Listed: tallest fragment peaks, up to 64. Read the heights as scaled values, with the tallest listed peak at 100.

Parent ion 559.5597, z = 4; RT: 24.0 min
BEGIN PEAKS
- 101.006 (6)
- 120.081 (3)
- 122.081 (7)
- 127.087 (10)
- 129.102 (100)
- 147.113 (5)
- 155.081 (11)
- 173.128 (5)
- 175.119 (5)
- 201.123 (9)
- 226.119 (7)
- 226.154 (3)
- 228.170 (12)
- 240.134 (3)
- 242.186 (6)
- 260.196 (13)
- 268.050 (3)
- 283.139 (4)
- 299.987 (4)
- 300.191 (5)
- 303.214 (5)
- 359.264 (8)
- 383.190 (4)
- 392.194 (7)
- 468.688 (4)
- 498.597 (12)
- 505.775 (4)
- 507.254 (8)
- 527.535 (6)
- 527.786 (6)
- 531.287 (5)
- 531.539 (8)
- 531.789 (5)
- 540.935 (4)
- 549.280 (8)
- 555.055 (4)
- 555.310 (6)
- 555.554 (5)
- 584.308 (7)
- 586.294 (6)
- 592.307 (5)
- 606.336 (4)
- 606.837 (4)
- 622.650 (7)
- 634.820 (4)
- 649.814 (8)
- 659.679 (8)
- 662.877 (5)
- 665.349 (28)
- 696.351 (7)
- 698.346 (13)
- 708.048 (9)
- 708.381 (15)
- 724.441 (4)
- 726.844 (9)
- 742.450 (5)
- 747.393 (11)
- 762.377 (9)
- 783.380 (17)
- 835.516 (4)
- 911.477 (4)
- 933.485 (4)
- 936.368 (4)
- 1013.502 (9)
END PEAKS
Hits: {"IKKDKEPKEEVKSFMDRK": "99%"}
Modified residues: none
Chemical formula: C98H167N27O30S
Theoretical neutral mass: 2234.2093 Da
Precursor mass error: +0.2 ppm
Matched intensity: 56%
Precursor neutral mass: 2234.210 Da
Residues the ladder does not order: K5-E6, P7-K8, M15-D16
Fragment assignments: 147.11 (y(1)); 303.21 (y(2)); 549.28 (y(4)); 696.35 (y(5)); 783.38 (y(6)); 392.19 (y(6)(2+)); 911.48 (y(7)); 505.78 (y(8)(2+)); 634.82 (y(10)(2+)); 747.39 (y(12)(2+)); 498.60 (y(12)(3+)); 584.31 (y(14)(3+)); 622.65 (y(15)(3+)); 665.35 (y(16)(3+)); 708.05 (y(17)(3+)); 531.29 (y(17)(4+)); 242.19 (b(2)); 742.45 (b(6)); 662.88 (b(11)(2+)); 129.10 (y(1)-H2O); 383.19 (y(6)-H2O(2+)); 724.44 (b(6)-H2O); 555.06 (precursor-H2O(4+)); 120.08 (Imm-F); 531.54 (y(17)(4+) isotope); 531.79 (y(17)(4+) 2nd isotope); 555.31 (precursor-H2O(4+) isotope); 708.38 (y(17)(3+) isotope)

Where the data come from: Source species: Homo sapiens. The sample: run type: fraction series; material: ureter tissue; clinical group: healthy; extract: whole tissue protein extract, OFFGel isoelectric focusing prefractionation, tryptic digest; method: Q Exactive, 120 min reversed-phase gradient, DDA; fraction: OFFGel fraction 5. Protein digestion was performed with trypsin. Frag. method: HCD.